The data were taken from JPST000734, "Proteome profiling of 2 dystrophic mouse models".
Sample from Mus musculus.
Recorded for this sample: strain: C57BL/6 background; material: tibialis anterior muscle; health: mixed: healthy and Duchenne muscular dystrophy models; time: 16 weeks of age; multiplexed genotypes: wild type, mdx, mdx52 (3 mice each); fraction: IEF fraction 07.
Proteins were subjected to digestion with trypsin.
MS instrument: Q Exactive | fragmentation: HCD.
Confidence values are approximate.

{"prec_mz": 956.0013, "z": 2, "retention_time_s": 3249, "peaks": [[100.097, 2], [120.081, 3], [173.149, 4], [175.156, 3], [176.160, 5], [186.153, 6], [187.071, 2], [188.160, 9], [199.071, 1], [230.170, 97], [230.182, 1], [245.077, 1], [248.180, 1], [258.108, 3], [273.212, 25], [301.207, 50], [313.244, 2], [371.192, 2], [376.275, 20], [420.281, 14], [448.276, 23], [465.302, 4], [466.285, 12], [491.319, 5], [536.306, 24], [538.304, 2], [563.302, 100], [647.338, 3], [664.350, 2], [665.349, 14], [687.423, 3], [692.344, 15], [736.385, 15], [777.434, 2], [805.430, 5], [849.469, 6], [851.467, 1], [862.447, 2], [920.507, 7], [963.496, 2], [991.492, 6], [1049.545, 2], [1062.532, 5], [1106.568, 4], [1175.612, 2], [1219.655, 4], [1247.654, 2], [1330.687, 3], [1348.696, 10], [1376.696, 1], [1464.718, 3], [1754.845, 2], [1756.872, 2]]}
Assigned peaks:
y1 +K[+229.1629] 376.275
y2 +C[+57.0215] 536.306
y3 +E 665.349
y4 +A 736.385
y5 +L 849.469
y6 +A 920.507
y7 +E 1049.545
y8 +G 1106.568
y9 +L 1219.655
y10 +E 1348.696
b1 +[+229.1629]-A 301.207
b2 +F 448.276
b3 +N[+0.9840] 563.302
b4 +E 692.344
b5 +L 805.430
b6 +G 862.447
b7 +E 991.492
b8 +A 1062.532
b9 +L 1175.612
y3-H2O 647.338
y10-H2O 1330.687
a1 273.212
a2 420.281
a4 664.350
a5 777.434
a7 963.496
internal GE 187.071
internal N[+0.9840]E 245.077
internal GEA 258.108
internal LGEA 371.192
immonium F 120.081
intact tag 230.170
Sequences that fit:
#1 [+229.1629]-AFN[+0.9840]ELGEALAEC[+57.0215]K[+229.1629] (very high, 99%)
Mods: a TMT 6/10/11-plex tag on the N-terminus, deamidation on N3, carbamidomethylation on C12 and a TMT 6/10/11-plex tag on K13 | Elemental formula: C78[13C]8H137N17[15N]2O27S | Theoretical neutral mass: 1909.9861 Da | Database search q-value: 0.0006 | Protein: Myosin-binding protein C, fast-type (Mybpc2, Q5XKE0) | Residues: 1117-1129 | Species: Mus musculus | Stretches of unproven order: none